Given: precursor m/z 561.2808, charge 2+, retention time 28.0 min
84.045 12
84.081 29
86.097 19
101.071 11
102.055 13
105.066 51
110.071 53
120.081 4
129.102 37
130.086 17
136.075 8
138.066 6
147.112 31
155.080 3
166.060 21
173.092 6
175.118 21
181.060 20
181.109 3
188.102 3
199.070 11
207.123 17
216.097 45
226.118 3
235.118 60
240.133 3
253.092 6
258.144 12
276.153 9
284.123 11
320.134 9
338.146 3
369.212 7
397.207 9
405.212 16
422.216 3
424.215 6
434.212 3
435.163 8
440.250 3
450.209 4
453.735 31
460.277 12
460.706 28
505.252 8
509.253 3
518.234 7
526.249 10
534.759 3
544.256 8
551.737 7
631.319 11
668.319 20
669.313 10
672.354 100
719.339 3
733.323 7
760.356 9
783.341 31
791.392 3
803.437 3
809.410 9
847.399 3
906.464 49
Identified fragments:
| m/z | ion |
|---|---|
| 147.11 | y1 +K |
| 276.15 | y2 +E |
| 460.28 | y4 +AI |
| 672.35 | y6 +PD |
| 809.41 | y7 +H |
| 405.21 | y7^2+ |
| 906.46 | y8 +P |
| 453.74 | y8^2+ |
| 216.10 | b2 +SQ |
| 450.21 | b4 +PH |
| 733.32 | b7 +PDA |
| 129.10 | y1-H2O |
| 130.09 | y1-NH3 |
| 258.14 | y2-H2O |
| 509.25 | y9-NH3^2+ |
| 199.07 | b2-NH3 |
| 188.10 | a2 |
| 422.22 | a4 |
| 207.12 | int PH-CO |
| 226.12 | int QP |
| 235.12 | int PH |
| 284.12 | int PDA |
| 397.21 | int PDAI |
| 518.23 | int PHPDA |
| 526.25 | int PDAIE |
| 631.32 | int PHPDAI |
| 84.05 | imm E-H2O |
| 84.08 | imm K-NH3 |
| 86.10 | imm L/I |
| 101.07 | imm Q |
| 102.06 | imm E |
| 110.07 | imm H |
Possible sequences: {"SQPHPDAIEK": "99%"}
PTMs: none
Elemental formula: C48H76N14O17
Calculated mass: 1120.5513 Da
Bond coverage: 7 of 9
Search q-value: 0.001
Source protein: Stonin-2 (Ston2, Q8BZ60)
Location: 372-381
Organism: Mus musculus
Order not fixed by the main ion series: S1-Q2, P5-D6

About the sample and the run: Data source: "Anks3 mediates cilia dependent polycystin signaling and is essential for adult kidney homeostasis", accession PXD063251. Species of origin: Mus musculus. Experimental condition: strain: Pkd1 flox/flox; Pax8rtTA; TetOCre; material: primary kidney cell culture; extract: anti-Anks3 immunoprecipitate, 75 kDa gel band. The digest was prepared with trypsin. Note that the instrument was Q Exactive Plus.